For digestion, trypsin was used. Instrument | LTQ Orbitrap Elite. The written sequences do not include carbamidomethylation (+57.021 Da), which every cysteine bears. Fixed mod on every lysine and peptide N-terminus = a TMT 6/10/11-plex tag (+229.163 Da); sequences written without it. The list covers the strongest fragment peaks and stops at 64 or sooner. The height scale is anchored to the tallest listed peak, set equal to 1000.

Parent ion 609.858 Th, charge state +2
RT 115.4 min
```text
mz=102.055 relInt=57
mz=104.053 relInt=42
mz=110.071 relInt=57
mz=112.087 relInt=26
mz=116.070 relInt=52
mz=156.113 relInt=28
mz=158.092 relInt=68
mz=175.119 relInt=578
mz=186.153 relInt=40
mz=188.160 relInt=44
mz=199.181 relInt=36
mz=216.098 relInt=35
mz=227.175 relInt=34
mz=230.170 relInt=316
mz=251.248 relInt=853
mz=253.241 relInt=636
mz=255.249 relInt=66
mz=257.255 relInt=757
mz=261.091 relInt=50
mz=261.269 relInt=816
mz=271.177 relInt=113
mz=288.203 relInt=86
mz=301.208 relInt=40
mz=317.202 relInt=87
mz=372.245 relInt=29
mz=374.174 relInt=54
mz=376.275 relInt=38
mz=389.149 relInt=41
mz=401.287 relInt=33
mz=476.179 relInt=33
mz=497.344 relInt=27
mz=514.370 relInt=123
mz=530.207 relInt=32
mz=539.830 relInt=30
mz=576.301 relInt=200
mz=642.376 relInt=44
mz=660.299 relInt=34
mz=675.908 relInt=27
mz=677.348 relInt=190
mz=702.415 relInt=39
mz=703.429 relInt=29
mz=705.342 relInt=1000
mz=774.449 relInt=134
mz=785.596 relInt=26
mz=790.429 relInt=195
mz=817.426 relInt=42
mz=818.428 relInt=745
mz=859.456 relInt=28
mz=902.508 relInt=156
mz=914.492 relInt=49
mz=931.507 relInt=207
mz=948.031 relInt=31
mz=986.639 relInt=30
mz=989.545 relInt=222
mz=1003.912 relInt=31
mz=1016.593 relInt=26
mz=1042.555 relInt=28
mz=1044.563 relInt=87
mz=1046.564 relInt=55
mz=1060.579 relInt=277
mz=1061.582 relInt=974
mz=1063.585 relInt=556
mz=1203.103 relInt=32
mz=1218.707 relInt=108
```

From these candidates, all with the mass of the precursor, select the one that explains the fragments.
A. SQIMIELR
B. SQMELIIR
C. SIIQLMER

The answer is SQMELIIR, option B.

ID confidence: near certain
Peak assignments:
102.055  immonium E
104.053  immonium M
112.087  immonium R-NH3
158.092  y1-NH3
175.119  y1
230.170  intact tag
271.177  y2-NH3
288.203  y2
317.202  b1
374.174  internal MEL
389.149  internal QME
401.287  y3
497.344  y4-NH3
514.370  y4
576.301  b3
677.348  a4
705.342  b4
774.449  y6
790.429  a5
818.428  b5
902.508  y7
914.492  b6-NH3
931.507  b6
1218.707  precursor